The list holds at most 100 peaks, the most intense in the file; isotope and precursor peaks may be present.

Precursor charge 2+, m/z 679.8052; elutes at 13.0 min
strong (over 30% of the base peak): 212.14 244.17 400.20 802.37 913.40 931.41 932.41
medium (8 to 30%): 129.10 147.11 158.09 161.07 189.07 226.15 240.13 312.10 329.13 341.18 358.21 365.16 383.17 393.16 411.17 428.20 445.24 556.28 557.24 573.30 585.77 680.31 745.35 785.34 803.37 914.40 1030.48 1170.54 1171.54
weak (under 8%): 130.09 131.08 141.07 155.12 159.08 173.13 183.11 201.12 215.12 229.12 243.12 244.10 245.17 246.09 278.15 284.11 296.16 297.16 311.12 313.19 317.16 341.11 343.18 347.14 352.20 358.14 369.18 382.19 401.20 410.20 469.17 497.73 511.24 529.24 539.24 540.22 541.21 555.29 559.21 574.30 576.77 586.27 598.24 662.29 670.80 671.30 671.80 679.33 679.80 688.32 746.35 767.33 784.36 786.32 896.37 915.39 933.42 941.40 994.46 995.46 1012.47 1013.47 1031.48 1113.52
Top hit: GMGT[-18.0106]VEGGDQSNPK (probable); or GMGTVE[-18.0106]GGDQSNPK (unlikely)
Mods: dehydration on T4
Chemical formula: C54H87N17O22S
Monoisotopic mass: 1357.5932 Da
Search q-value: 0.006
Protein: Treacle protein (TCOF1, Q13428)
Organism: Homo sapiens
Precursor neutral mass: 1357.596 Da
Order taken from the database: G1-M2, G8-D9
Assignments for the first candidate: 931.41 y9; 802.37 y8; 244.17 y2; 913.40 y9-18; 932.41 y9 isotope; 400.20 a5; 803.37 y8 isotope; 161.07 a2; 914.40 y9-18 isotope; 1170.54 y12; 240.13 internal GT[-18.0106]V; 745.35 y7; 573.30 y5; 428.20 b5; 585.77 y12(2+); 189.07 b2; 358.21 y3; 226.15 y2-18; 445.24 y4; 129.10 y1-18; 329.13 b4; 341.18 y3-17; 1171.54 y12 isotope; 147.11 y1; 785.34 y8-17; 1030.48 y10; 557.24 b6; 586.27 y12(2+) isotope; 784.36 y8-18; 679.80 p(2+); 369.18 internal GT[-18.0106]VE; 183.11 internal T[-18.0106]V; 246.09 b3; 671.30 p-18(2+) isotope; 155.12 internal T[-18.0106]V-28; 576.77 y12-18(2+); 529.24 a6; 746.35 y7 isotope; 670.80 p-18(2+); 358.14 internal GGDQ; 401.20 a5 isotope; 201.12 internal VE-28; 229.12 internal VE; 245.17 y2 isotope; 1031.48 y10 isotope; 311.12 b4-18; 1012.47 y10-18; 574.30 y5 isotope; 933.42 y9 2nd isotope; 141.07 internal GT[-18.0106]; 555.29 y5-18; 130.09 y1-17; 1013.47 y10-18 isotope; 1113.52 y11; 671.80 p-18(2+) 2nd isotope

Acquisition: Organism of origin: Homo sapiens. Proteins were digested with trypsin. The fragmentation method was HCD, and the measurements were made on Orbitrap Exploris 480.